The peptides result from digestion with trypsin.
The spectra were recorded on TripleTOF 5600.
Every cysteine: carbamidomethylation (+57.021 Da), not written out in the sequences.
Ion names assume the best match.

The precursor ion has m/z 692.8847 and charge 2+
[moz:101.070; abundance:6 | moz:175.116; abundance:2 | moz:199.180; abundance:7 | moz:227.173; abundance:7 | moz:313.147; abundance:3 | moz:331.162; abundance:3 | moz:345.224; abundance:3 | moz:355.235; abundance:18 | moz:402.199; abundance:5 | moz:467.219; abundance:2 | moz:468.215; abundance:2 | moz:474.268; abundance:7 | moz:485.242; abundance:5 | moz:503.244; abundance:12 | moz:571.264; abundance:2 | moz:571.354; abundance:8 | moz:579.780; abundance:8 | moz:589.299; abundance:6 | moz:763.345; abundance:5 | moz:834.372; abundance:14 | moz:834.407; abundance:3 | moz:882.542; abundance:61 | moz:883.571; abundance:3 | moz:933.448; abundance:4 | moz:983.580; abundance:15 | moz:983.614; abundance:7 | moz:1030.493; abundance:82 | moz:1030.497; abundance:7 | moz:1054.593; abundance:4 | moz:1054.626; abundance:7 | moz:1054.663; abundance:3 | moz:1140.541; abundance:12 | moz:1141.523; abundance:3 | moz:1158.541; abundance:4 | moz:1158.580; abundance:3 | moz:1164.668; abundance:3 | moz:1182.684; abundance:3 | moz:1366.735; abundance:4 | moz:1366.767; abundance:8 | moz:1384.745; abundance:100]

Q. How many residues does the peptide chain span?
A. Length: 13 residues.

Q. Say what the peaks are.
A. 175.116 y1 +R | 571.354 y5 | 882.542 y8 +PLT | 983.580 y9 +T | 1054.626 y10 +A | 1182.684 y11 +Q | 331.162 b3 +TTQ | 402.199 b4 +A | 503.244 b5 +T | 1164.668 y11-H2O | 313.147 b3-H2O | 101.070 imm Q

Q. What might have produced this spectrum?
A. TTQATPLTPVISR (fairly high)